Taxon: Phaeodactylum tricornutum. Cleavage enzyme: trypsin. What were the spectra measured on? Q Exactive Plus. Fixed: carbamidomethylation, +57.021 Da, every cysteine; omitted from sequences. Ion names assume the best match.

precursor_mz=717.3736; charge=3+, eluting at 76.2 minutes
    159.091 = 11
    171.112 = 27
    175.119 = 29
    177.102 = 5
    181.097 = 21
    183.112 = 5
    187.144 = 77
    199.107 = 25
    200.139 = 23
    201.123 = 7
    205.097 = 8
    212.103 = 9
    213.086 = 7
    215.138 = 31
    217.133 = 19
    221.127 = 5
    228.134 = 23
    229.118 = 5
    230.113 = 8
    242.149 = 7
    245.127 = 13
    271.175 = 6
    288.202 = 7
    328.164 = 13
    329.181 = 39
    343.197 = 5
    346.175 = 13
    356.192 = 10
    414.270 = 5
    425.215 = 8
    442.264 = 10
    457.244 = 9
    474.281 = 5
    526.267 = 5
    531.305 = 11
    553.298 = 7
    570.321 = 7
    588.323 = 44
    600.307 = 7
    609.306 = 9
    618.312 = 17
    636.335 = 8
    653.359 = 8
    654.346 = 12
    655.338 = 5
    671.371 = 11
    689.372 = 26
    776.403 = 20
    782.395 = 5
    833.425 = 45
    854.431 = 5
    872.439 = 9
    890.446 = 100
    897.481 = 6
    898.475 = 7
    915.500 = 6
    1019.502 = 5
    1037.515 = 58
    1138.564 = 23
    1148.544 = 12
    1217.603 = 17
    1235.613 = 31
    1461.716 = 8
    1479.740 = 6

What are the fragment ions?
y1 +R 175.119
y2 +L 288.202
y3 +W 474.281
y4 +G 531.305
y5 +G 588.323
y6 +T 689.372
y7 +S 776.403
y8 +G 833.425
y9 +G 890.446
y10 +F 1037.515
y11 +T 1138.564
y12 +P 1235.613
y12^2 618.312
y14 +PF 1479.740
b2 +TL 215.138
b3 +N 329.181
b4 +L 442.264
b5 +Q 570.321
b6 +T 671.371
y2-NH3 271.175
y9-H2O 872.439
y10-H2O 1019.502
y12-H2O 1217.603
y12-H2O^2 609.306
b5-NH3 553.298
b6-H2O 653.359
b6-NH3 654.346
b8-H2O 897.481
a2 187.144
a4 414.270
internal TP-CO 171.112
internal FG-CO 177.102
internal TP-H2O 181.097
internal TP 199.107
internal LN-CO 200.139
internal FG 205.097
internal QT-H2O 212.103
internal PF-CO 217.133
internal LN 228.134
internal QT 230.113
internal LQ 242.149
internal PF 245.127
internal TPF-H2O 328.164
internal LQT 343.197
internal TPF 346.175
internal NLQ 356.192
immonium W 159.091

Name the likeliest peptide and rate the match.
TLNLQTPFPTFGGSTGGWLR
Chance of being right: 0.99

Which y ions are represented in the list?
y1, y2, y3, y4, y5, y6, y7, y8, y9, y10, y11, y12 and y14.